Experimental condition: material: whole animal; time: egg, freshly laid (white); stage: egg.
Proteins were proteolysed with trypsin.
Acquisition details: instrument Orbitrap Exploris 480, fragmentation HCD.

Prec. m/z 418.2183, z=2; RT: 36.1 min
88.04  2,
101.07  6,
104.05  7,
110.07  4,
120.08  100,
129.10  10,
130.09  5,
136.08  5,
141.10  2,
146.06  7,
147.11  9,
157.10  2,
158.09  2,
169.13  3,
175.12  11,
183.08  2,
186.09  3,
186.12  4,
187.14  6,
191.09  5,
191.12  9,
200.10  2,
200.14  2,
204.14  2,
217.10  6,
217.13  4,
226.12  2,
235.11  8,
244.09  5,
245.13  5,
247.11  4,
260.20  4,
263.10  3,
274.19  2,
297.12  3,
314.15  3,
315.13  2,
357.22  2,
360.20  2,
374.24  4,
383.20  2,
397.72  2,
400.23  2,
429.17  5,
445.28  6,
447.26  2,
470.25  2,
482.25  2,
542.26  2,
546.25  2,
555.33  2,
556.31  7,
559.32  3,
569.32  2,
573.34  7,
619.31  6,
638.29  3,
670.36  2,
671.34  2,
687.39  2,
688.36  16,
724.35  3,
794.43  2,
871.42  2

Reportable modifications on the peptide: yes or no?
No, there is none to report.

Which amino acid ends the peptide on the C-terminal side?
Lysine, symbol K.

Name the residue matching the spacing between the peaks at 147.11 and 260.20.
Observed difference: 113.09. Matching residue: leucine or isoleucine (L/I). Residue mass: 113.08.

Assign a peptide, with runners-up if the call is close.
FDQANIK
Confidence: 99%

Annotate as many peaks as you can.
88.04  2 imm. D,
101.07  6 imm. Q,
104.05  7 ?,
110.07  4 ?,
120.08  100 imm. F,
129.10  10 y1-H2O+,
130.09  5 y1-NH3+,
136.08  5 ?,
141.10  2 ?,
146.06  7 ?,
147.11  9 y1+,
157.10  2 ?,
158.09  2 internal AN-CO,
169.13  3 ?,
175.12  11 ?,
183.08  2 ?,
186.09  3 internal AN,
186.12  4 ?,
187.14  6 ?,
191.09  5 ?,
191.12  9 ?,
200.10  2 internal QA,
200.14  2 ?,
204.14  2 ?,
217.10  6 ?,
217.13  4 ?,
226.12  2 ?,
235.11  8 a2+,
244.09  5 internal DQ,
245.13  5 ?,
247.11  4 ?,
260.20  4 y2+,
263.10  3 b2+,
274.19  2 ?,
297.12  3 ?,
314.15  3 internal QAN,
315.13  2 internal DQA,
357.22  2 ?,
360.20  2 ?,
374.24  4 y3+,
383.20  2 ?,
397.72  2 ?,
400.23  2 ?,
429.17  5 internal DQAN,
445.28  6 y4+,
447.26  2 ?,
470.25  2 ?,
482.25  2 ?,
542.26  2 ?,
546.25  2 ?,
555.33  2 ?,
556.31  7 y5-NH3+,
559.32  3 ?,
569.32  2 ?,
573.34  7 y5+,
619.31  6 ?,
638.29  3 ?,
670.36  2 ?,
671.34  2 y6-NH3+,
687.39  2 ?,
688.36  16 y6+,
724.35  3 ?,
794.43  2 ?,
871.42  2 ?

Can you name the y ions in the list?
y1, y2, y3, y4, y5 and y6.

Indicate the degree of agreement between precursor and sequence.
The error is -1.8 ppm, given a calculated m/z of 418.2191.

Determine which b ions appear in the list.
b2.

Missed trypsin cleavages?
Missed sites: 0.